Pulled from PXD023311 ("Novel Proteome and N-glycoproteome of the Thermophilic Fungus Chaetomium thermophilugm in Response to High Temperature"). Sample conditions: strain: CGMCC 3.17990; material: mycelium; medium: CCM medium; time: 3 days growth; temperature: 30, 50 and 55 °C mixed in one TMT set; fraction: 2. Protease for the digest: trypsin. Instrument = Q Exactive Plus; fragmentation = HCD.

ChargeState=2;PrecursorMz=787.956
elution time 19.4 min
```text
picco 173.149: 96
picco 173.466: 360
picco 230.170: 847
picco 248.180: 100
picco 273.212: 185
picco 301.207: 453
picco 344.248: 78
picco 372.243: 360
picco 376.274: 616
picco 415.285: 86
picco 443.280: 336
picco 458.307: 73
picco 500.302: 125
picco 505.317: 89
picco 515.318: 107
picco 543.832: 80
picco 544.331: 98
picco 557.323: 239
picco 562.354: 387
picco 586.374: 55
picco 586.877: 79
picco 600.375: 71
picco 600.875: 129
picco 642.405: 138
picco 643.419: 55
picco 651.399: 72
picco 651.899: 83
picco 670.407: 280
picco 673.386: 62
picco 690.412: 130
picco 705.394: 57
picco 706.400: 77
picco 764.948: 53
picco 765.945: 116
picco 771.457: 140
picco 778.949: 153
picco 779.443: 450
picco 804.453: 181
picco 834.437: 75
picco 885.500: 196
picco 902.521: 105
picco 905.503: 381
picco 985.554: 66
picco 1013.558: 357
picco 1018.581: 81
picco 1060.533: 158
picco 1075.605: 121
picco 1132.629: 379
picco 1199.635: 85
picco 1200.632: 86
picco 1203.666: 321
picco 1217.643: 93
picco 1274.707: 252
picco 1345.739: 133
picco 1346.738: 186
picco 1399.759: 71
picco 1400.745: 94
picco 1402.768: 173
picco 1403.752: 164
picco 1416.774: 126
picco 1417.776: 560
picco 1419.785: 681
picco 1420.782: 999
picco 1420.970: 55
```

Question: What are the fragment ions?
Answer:
376.274  y1 +K[TMT6plex]
562.354  y2 +W
690.412  y3 +Q
804.453  y4 +N
905.503  y5 +T
1018.581  y6 +I
1075.605  y7 +G
1132.629  y8 +G
1203.666  y9 +A
1274.707  y10 +A
301.207  b1 +[TMT6plex]-A
372.243  b2 +A
443.280  b3 +A
500.302  b4 +G
557.323  b5 +G
670.407  b6 +I
771.457  b7 +T
885.500  b8 +N
1013.558  b9 +Q
1199.635  b10 +W
673.386  y3-NH3
273.212  a1
344.248  a2
415.285  a3
985.554  a9
778.949  p-H2O 2+
779.443  p-NH3 2+
230.170  cleaved tag
1200.632  b10 isotope

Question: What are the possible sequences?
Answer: [TMT6plex]-AAAGGITNQWK[TMT6plex] (99%)

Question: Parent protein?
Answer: NAD-dependent epimerase/dehydratase domain-containing protein (CTHT_0041370, G0SA86, Chaetomium thermophilum), residues 81 to 91.